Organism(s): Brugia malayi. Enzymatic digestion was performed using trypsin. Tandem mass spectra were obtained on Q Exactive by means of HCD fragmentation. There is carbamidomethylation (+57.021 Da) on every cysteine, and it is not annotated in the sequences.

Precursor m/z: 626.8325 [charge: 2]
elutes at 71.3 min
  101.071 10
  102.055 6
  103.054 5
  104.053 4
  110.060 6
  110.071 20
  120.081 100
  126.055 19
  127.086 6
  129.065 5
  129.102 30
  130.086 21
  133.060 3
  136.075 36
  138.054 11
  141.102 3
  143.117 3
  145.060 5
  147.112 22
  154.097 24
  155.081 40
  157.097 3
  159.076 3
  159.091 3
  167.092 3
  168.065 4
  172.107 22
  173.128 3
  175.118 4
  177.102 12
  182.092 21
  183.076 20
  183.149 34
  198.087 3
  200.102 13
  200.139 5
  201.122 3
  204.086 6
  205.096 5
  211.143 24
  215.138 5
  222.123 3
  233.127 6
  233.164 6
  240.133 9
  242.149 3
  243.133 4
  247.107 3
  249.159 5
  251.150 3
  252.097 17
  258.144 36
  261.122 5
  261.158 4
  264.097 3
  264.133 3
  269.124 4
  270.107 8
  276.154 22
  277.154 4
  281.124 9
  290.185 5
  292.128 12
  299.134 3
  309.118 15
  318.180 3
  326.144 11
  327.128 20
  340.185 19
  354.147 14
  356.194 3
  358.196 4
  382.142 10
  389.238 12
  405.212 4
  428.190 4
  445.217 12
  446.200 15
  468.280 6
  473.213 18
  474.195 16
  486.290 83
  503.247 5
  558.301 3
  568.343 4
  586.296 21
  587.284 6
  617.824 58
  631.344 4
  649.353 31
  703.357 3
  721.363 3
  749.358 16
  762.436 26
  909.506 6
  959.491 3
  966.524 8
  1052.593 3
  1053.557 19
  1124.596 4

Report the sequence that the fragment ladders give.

The precursor appears at m/z 626.8325 with charge 2+; its neutral mass is 1251.650 Da.

y series, reading in from the C-terminus, initial value water plus a proton (19.018):
y1 147.112: +128.094 = K
y2 276.154: +129.042 = E
y3 389.238: +113.084 = L/I
y4 486.290: +97.052 = P
y5 649.353: +163.063 = Y
y6 762.436: +113.083 = L/I
y7 909.506: +147.070 = F
y8 966.524: +57.018 = G
y9 1053.557: +87.033 = S
y10 1124.596: +71.039 = A
Mass difference, last y ion to MH+: 128.06 = Q

Record: peptide QASGFLYPLEK, matched; mass 1251.650 Da, calculated. Telling L from I takes more than these masses.

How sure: high
Assignments:
mz,ion
147.112,y1 +K
276.154,y2 +E
389.238,y3 +L
486.290,y4 +P
649.353,y5 +Y
762.436,y6 +L
909.506,y7 +F
966.524,y8 +G
1053.557,y9 +S
1124.596,y10 +A
200.102,b2 +QA
129.102,y1-H2O
130.086,y1-NH3
258.144,y2-H2O
468.280,y4-H2O
631.344,y5-H2O
182.092,b2-H2O
183.076,b2-NH3
269.124,b3-H2O
270.107,b3-NH3
326.144,b4-H2O
327.128,b4-NH3
473.213,b5-H2O
474.195,b5-NH3
586.296,b6-H2O
587.284,b6-NH3
749.358,b7-H2O
959.491,b9-H2O
101.071,a1
172.107,a2
617.824,precursor-H2O^2
145.060,internal SG
159.076,internal AS
177.102,internal GF-CO
183.149,internal PL-CO
205.096,internal GF
211.143,internal PL
215.138,internal LE-CO
233.127,internal YP-CO
233.164,internal FL-CO
243.133,internal LE
249.159,internal LY-CO
261.122,internal YP
261.158,internal FL
277.154,internal LY
292.128,internal SGF
318.180,internal GFL
340.185,internal PLE
405.212,internal SGFL
503.247,internal YPLE
102.055,imm(E)
120.081,imm(F)
136.075,imm(Y)